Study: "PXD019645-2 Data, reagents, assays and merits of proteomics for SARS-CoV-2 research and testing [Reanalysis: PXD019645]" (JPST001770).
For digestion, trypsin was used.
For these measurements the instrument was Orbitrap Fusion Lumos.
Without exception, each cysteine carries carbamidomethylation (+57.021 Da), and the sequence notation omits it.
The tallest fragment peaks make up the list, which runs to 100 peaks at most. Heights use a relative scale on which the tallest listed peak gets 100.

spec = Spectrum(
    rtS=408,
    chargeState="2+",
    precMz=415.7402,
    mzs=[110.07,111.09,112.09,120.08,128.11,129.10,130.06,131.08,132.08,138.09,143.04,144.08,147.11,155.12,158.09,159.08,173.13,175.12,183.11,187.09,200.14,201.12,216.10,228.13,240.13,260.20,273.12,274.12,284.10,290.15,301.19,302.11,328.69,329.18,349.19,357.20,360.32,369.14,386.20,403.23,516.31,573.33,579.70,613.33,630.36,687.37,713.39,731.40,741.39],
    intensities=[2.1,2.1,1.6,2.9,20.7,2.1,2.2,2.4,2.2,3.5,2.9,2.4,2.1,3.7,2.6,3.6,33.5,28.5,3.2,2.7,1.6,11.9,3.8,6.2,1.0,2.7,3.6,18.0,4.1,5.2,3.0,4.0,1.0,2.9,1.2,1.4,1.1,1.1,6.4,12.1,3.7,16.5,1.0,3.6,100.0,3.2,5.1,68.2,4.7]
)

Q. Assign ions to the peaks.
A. 630.36 -> y(6), 731.40 -> y(7), 173.13 -> a(2), 175.12 -> y(1), 573.33 -> y(5), 403.23 -> y(3), 201.12 -> b(2), 386.20 -> y(3)-NH3, 228.13 -> internal GGL, 290.15 -> y(2), 216.10 -> internal TGG, 516.31 -> y(4), 159.08 -> internal TG, 613.33 -> y(6)-NH3, 273.12 -> y(2)-NH3, 183.11 -> b(2)-H2O, 329.18 -> internal TGGL, 158.09 -> y(1)-NH3, 131.08 -> internal TG-CO, 112.09 -> imm R-NH3, 357.20 -> y(7)-H2O++, 240.13 -> b(3)-H2O

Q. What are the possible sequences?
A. VTGGLLDR (secure, 99%)

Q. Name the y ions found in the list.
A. y1, y2, y3, y4, y5, y6 and y7.

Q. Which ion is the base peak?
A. mz=630.36; ion=y(6); description=the last 6 residues (GGLLDR), charge 1+